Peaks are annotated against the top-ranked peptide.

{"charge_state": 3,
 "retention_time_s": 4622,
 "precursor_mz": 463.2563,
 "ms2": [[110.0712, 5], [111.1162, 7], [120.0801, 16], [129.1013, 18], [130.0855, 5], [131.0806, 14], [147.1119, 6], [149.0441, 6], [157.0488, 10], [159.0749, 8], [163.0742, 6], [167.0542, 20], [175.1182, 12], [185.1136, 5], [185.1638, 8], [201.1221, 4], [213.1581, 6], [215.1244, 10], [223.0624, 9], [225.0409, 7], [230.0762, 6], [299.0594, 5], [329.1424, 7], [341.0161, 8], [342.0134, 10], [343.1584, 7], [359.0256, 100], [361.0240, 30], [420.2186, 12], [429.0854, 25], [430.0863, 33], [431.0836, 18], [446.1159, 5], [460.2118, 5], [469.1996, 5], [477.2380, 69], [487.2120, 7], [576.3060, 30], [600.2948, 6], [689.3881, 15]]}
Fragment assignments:
  131.0806 a2
  159.0749 b2
  175.1182 y1
  329.1424 internal VND
  343.1584 internal NDI
  420.2186 y4
  460.2118 y5-NH3
  469.1996 b5-H2O
  477.2380 y5
  487.2120 b5
  576.3060 y6
  600.2948 b6
  689.3881 y7
Leading candidate: SAVNDIVLVGGSTR
Confidence: firm
Molecular formula: C58H102N18O21; Theoretical neutral mass: 1386.7467 Da; Mass error: +0.3 ppm; Intensity explained: 34%; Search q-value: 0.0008; Source protein: Heat shock 70 kDa protein cognate 4 (A0A8R2A5A3); Measured neutral mass: 1386.747 Da

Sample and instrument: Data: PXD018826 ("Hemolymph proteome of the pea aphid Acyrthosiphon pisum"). The sample was prepared from Acyrthosiphon pisum. Sample conditions: strain: LL01; material: hemolymph; extract: hemolymph supernatant, 2D gel spot, trypsin digest; fraction: 2D gel spot 7. Digested with trypsin. Acquired on Q Exactive.